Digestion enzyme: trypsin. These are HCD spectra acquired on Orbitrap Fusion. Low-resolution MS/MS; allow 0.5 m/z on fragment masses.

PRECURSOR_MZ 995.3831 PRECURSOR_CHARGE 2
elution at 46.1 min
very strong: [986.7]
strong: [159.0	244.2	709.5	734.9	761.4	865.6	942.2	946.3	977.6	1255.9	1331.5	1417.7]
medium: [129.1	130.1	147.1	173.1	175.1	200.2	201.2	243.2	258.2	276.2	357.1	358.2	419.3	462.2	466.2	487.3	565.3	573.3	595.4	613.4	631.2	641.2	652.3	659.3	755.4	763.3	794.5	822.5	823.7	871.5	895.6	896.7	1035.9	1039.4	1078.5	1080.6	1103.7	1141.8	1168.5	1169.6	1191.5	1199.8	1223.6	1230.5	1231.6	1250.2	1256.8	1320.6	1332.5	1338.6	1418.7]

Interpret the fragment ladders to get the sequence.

With m/z 995.3831 and charge 2+, the precursor has a neutral mass of 1988.752 Da.

y series, read from the C-terminus, beginning at water plus a proton (19.018):
y1 147.1: +128.1 = K/Q
y2 276.2: +129.1 = E
y3 462.2: +186.0 = W
y4 565.3: +103.1 = C
y5 652.3: +87.0 = S
y(n) 1039.4: +387.1 = a gap (residues unknown)
y(n) 1168.5: +129.1 = E
y(n) 1331.5: +163.0 = Y
Step from the last y ion to MH+: 658.3 = a gap (residues unknown)

Series: b; read from: N-terminus; start: a proton (1.007):
b(n) 659.3: +658.3 = a gap (residues unknown)
b(n) 822.5: +163.2 = Y
b(n) 1080.6: +258.1 = a mass that would fit E + E
b(n) 1338.6: +258.0 = a mass that would fit E + E

b 1080.6 plus y 1039.4 differs from the neutral mass plus two protons by 129.2 = E

Reading, N- to C-terminus: {658.3}YEE{258.0}SCWE(K/Q) (unresolved stretches are given as masses).

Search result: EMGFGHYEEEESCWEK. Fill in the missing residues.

Gap 658.3 -> EMGFGH (658.253)
Gap 258.0 -> EE (258.085)
Calculated mass 1988.756 Da; observed 1988.752 Da.

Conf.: secure
Ion assignments: 129.1 y_1-H2O | 130.1 y_1-NH3 | 147.1 y_1 | 159.0 immonium W | 243.2 b_2-H2O | 258.2 y_2-H2O | 276.2 y_2 | 462.2 y_3 | 565.3 y_4 | 631.2 a_6 | 641.2 b_6-H2O | 652.3 y_5 | 659.3 b_6 | 734.9 y_11²⁺ | 763.3 y_12²⁺ or y_6-H2O | 794.5 a_7 | 822.5 b_7 | 865.6 y_14²⁺ | 986.7 p-H2O²⁺ | 1039.4 y_8 | 1080.6 b_9 | 1168.5 y_9 | 1169.6 y_9 isotope | 1191.5 b_10-H2O | 1320.6 b_11-H2O | 1331.5 y_10 | 1332.5 y_10 isotope | 1338.6 b_11